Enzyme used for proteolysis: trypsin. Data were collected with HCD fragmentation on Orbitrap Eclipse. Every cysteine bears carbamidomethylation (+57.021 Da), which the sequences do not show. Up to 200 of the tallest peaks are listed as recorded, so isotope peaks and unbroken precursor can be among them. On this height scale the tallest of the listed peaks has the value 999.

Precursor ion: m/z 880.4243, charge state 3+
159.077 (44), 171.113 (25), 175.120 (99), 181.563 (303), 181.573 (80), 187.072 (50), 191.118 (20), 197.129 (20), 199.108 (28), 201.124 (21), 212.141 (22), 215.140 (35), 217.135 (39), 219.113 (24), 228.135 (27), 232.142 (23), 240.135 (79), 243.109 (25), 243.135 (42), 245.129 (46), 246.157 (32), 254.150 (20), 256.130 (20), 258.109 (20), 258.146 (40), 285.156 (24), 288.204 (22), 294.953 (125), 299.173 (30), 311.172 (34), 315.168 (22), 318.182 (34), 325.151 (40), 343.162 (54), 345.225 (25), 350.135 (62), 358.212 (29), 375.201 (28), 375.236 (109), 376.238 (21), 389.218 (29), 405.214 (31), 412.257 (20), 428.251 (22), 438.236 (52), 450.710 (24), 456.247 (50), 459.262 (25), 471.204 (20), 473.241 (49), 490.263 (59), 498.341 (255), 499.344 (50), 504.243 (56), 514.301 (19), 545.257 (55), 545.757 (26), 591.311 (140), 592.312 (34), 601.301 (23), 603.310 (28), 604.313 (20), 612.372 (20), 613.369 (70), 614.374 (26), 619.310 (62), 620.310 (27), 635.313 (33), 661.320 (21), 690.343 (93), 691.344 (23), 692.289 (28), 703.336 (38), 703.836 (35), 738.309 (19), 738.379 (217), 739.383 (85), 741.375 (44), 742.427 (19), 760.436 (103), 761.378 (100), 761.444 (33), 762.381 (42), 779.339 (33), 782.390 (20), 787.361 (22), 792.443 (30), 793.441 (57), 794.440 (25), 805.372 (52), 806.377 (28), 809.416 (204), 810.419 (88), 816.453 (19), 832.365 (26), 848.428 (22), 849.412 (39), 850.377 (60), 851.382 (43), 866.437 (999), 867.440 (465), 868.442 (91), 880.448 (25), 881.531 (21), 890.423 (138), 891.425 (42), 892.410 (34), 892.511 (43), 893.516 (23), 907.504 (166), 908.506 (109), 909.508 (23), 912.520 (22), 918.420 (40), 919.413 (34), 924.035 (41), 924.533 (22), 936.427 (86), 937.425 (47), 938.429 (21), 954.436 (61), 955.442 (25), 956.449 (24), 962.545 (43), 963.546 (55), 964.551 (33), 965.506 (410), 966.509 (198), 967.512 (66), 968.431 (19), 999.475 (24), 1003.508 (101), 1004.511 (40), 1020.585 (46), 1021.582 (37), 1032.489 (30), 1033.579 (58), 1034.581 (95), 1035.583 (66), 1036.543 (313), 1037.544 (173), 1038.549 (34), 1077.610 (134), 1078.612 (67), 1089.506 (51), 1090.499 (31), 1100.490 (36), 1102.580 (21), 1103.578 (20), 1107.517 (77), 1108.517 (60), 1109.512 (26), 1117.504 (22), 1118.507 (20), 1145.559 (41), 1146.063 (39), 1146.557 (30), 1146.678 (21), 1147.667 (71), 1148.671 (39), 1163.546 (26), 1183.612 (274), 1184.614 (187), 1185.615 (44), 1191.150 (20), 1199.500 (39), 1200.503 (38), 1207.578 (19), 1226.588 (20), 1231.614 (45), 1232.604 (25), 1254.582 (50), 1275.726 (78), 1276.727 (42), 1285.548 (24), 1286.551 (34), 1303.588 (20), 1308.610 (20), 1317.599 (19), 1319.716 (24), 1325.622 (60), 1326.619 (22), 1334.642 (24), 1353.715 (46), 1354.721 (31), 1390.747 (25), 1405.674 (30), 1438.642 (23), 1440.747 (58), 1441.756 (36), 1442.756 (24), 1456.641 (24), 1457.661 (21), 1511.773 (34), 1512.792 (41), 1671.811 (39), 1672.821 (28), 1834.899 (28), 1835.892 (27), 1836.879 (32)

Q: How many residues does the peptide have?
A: Number of residues: 24.

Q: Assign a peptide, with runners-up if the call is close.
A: DAYPTGSIYCASK(+42.01)FAVGAFTDSLR
Chance of being right: 99%

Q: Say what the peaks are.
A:
ion	m/z
a2	159.077
internal AV	171.113
y1	175.120
b2	187.072
internal FA-28	191.118
internal PT	199.108
internal SI	201.124
internal FA	219.113
internal AVG	228.135
internal SK(+42.01)-18	240.135
internal PTG	256.130
internal SK(+42.01)	258.146
y2	288.204
internal AVGA	299.173
internal K(+42.01)F	318.182
internal PTGS	343.162
b3	350.135
y3-17	358.212
internal FAVG	375.201
y3	375.236
y3 M+1	376.238
internal K(+42.01)FA	389.218
y7^2+	405.214
internal PTGSI	456.247
y4-17	473.241
y4	490.263
y5	591.311
y5 M+1	592.312
internal PTGSIY	619.310
internal PTGSIY M+1	620.310
b7	692.289
y6	738.379
y6 M+1	739.383
b8-18	787.361
b8	805.372
b8 M+1	806.377
y7	809.416
y7 M+1	810.419
y8-18	848.428
y8-17	849.412
y8	866.437
y8 M+1	867.440
y8 M+2	868.442
y9	965.506
y9 M+1	966.509
y9 M+2	967.512
b9	968.431
y10	1036.543
y10 M+1	1037.544
y10 M+2	1038.549
y21^2+	1145.559
y21^2+ M+1	1146.063
y21^2+ M+2	1146.557
y11	1183.612
y11 M+1	1184.614
y11 M+2	1185.615
b11	1199.500
b11 M+1	1200.503
y12	1353.715
y12 M+1	1354.721
b13-18	1438.642
y13	1440.747
y13 M+1	1441.756
y13 M+2	1442.756
b13	1456.641
y14	1511.773
y15	1671.811
y15 M+1	1672.821
y16	1834.899
y16 M+1	1835.892

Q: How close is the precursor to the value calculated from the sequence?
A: Taking 880.4197 as the calculated m/z, the error equals +5.2 ppm.